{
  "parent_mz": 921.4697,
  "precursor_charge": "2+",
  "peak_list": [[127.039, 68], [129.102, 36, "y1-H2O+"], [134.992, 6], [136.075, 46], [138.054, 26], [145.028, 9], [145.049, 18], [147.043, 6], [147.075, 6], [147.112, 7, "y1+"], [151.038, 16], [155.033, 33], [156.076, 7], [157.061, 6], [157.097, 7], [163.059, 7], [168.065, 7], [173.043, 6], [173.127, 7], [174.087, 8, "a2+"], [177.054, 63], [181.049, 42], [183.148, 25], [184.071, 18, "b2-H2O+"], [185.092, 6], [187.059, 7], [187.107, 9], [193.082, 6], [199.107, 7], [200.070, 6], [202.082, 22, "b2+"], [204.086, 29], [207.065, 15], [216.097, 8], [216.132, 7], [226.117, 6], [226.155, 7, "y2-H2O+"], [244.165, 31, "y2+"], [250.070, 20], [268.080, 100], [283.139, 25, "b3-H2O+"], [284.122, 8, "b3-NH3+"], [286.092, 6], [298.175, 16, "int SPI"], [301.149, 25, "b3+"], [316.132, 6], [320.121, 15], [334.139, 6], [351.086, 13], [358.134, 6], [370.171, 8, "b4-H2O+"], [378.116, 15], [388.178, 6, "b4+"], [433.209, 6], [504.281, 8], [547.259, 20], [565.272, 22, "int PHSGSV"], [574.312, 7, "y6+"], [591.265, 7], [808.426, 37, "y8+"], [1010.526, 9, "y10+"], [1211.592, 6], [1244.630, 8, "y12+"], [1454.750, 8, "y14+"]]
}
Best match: NSVSPISFTTPHSGSVPK
Conf.: 0.99
Other contenders: none found
Modifications: none
Monoisotopic mass: 1840.9319 Da
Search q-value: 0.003
Order taken from the database: N1-S2, P5-I6, S7-F8, P11-H12, S13-V16

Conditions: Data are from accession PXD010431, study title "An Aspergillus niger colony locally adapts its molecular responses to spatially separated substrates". Taxon: Aspergillus niger. Experimental condition: extract: tryptic peptides. The protein sample was treated with trypsin for digestion. Mass spectrometer: Q Exactive.